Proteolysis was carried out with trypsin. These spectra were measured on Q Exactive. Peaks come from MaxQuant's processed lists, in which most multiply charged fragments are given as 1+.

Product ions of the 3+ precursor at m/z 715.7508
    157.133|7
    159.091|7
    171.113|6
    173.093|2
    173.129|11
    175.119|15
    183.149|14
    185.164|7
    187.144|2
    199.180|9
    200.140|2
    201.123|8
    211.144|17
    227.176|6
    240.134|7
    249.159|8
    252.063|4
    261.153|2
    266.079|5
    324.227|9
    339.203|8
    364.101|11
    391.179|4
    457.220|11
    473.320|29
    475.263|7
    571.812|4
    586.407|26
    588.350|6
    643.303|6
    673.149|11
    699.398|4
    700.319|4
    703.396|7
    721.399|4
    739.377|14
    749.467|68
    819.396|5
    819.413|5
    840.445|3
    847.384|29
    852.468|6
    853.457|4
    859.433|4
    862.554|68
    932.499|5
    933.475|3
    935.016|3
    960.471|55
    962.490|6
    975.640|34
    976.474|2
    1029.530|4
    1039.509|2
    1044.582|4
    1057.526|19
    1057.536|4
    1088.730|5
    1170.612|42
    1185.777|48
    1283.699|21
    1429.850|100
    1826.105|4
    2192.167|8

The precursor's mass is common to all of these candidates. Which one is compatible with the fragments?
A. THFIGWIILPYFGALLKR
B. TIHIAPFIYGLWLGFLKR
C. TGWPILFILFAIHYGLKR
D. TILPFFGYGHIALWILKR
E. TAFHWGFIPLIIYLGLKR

(E)

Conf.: 99%
Peak assignments:
y7: 862.55
y6: 749.47
b8: 960.47
y10: 1185.78
b10: 1170.61
y8: 975.64
y4: 473.32
b7: 847.38
y5: 586.41
b11: 1283.70
b9: 1057.53
int. IP: 211.14
y1: 175.12
int. IP-28: 183.15
b4: 457.22
int. IPL: 324.23
int. LI-28: 199.18
imm W: 159.09
int. LI: 227.18
b5: 643.30
int. LG: 171.11
y9: 1088.73
a7: 819.40
y15: 1826.11
int. WGF: 391.18
a9: 1029.53
b6: 700.32
b2: 173.09
y3-17^2: 200.14
b9-18: 1039.51